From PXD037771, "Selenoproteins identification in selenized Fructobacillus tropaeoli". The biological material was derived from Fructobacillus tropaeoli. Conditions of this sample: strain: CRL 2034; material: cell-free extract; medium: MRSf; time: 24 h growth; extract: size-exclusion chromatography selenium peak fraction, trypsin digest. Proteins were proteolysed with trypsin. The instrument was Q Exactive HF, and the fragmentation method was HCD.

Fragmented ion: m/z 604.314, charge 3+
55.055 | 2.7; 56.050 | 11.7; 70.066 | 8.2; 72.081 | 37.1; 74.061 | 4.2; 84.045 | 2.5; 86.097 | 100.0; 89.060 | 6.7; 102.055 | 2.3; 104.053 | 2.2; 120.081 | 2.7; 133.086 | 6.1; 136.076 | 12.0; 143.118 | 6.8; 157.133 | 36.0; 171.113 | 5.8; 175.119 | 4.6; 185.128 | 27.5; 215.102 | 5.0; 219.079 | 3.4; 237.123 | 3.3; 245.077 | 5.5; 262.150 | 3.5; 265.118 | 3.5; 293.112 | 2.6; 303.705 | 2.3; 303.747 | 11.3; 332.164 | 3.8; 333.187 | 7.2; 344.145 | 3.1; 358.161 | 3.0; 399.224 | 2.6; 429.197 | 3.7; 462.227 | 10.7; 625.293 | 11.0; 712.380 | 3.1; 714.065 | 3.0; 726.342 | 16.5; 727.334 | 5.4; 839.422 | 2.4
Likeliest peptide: ALVDELAM[Oxidation]LLTYEASR (prob. 99%)
Modifications: oxidation on M8 | Intensity explained: 82% | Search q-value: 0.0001 | Protein's organism: Fructobacillus tropaeoli | Order taken from the database: A1-L2, V3-D4, E5-A7, M8-L9
Fragment assignments:
72.081,imm V
74.061,imm T
84.045,imm E-H2O
86.097,imm L/I
102.055,imm E
104.053,imm M
136.076,imm Y
157.133,a2
175.119,y1
185.128,b2
215.102,internal-VD
219.079,internal-AM[Oxidation]
237.123,internal-TY-CO
245.077,internal-DE
262.150,y2
265.118,internal-TY
293.112,internal-YE
332.164,internal-LAM[Oxidation]
333.187,y3
344.145,internal-VDE
358.161,internal-DEL
399.224,b4
429.197,internal-DELA
462.227,y4
625.293,y5
712.380,b7
726.342,y6
839.422,y7